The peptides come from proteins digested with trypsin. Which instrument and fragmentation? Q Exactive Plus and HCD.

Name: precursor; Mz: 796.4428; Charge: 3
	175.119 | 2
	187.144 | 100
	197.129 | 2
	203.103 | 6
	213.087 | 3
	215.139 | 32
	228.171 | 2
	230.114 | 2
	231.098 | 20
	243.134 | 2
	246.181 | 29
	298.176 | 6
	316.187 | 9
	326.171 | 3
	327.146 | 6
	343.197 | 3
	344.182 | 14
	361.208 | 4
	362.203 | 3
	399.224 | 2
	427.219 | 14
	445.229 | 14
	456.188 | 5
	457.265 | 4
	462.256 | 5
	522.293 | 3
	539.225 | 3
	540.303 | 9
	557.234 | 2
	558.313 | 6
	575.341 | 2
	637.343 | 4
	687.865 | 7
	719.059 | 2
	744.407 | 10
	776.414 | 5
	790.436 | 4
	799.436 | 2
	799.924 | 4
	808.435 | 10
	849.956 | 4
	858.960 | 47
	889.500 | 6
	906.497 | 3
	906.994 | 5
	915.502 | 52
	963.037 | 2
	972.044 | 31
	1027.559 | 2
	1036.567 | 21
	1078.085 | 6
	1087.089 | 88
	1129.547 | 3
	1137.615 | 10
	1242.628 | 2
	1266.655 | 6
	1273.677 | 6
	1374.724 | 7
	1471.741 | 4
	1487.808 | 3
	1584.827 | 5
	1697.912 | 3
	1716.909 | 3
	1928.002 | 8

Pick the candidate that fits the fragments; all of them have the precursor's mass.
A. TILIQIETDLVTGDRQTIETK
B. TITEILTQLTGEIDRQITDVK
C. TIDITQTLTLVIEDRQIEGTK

Option B, TITEILTQLTGEIDRQITDVK. Number of matched b and y ions: 3 for A, 22 for B and 2 for C.

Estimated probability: 99%
Annotation: y2 +VK = 246.18, y3 +D = 361.21, y4 +T = 462.26, y5 +I = 575.34, y11 = 1273.68, y11^2+ = 637.34, y12 +T = 1374.72, y12^2+ = 687.87, y13 +L = 1487.81, y13^2+ = 744.41, y14^2+ +Q = 808.44, y15 +T = 1716.91, y15^2+ = 858.96, y16^2+ +L = 915.50, y17^2+ +I = 972.04, y18^2+ +E = 1036.57, y19^2+ +T = 1087.09, b2 +TI = 215.14, b3 +T = 316.19, b4 +E = 445.23, b5 +I = 558.31, b16^2+ = 906.99, y2-H2O = 228.17, y3-H2O = 343.20, y3-NH3 = 344.18, y14-H2O^2+ = 799.44, y14-NH3^2+ = 799.92, y15-H2O^2+ = 849.96, y16-H2O^2+ = 906.50, y17-H2O^2+ = 963.04, y18-H2O^2+ = 1027.56, y19-H2O^2+ = 1078.09, b2-H2O = 197.13, b3-H2O = 298.18, b4-H2O = 427.22, b5-H2O = 540.30, a2 = 187.14, precursor-H2O^3+ = 790.44, int. TE-CO = 203.10, int. TE-H2O = 213.09, int. TQ = 230.11, int. TE = 231.10, int. EI = 243.13, int. ITEI = 457.27